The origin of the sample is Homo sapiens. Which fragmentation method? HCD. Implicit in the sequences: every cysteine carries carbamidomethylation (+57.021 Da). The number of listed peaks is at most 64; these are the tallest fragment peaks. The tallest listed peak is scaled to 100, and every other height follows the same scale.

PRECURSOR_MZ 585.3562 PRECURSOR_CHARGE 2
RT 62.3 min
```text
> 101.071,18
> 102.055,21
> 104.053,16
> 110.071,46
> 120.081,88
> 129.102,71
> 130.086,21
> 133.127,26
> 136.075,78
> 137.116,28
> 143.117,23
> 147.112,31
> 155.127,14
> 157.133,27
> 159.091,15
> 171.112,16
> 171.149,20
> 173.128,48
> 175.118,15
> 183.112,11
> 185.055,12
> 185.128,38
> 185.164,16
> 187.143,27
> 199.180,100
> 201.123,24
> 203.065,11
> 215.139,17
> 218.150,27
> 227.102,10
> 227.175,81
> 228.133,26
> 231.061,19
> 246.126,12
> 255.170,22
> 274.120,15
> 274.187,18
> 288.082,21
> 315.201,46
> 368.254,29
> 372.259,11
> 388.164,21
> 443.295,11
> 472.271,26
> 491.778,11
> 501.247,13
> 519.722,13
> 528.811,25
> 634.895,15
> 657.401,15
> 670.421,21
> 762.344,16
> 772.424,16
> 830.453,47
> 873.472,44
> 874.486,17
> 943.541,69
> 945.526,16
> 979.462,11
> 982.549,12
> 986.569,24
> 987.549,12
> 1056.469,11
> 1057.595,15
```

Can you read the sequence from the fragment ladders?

The precursor at m/z 585.3562, charge 2+, has a neutral mass of 1168.698 Da.

From the C-terminus, the y series, with water plus one proton (19.018) as its origin:
y1 147.112: +128.094 = K
y2 218.150: +71.038 = A
y3 315.201: +97.051 = P
y4 443.295: +128.094 = K
y6 670.421: +227.126 = a gap, perhaps A + R, or L/I + N, or Q + V
y7 830.453: +160.032 = C(+57.02)
y8 943.541: +113.088 = L/I
Delta mass, final y ion to intact peptide (MH+): 226.16 = maybe L/I + L/I

Reading, N- to C-terminus: {226.16}LC{227.126}KPAK (unresolved stretches are given as masses). L = Leu or Ile.

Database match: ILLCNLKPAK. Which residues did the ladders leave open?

226.16 = IL (calculated 226.168)
227.126 = NL (calculated 227.127)
Total: 1168.700 Da calculated, 1168.698 Da from the precursor.

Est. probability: 99%
Interpreted peaks: y1 = 147.112, y2 = 218.150, y3 = 315.201, y4 = 443.295, y6 = 670.421, y7 = 830.453, y8 = 943.541, y8^2 = 472.271, y9^2 = 528.811, b2 = 227.175, y1-H2O = 129.102, y1-NH3 = 130.086, y2-NH3 = 201.123, a2 = 199.180, LCN internal = 388.164, LLCN internal = 501.247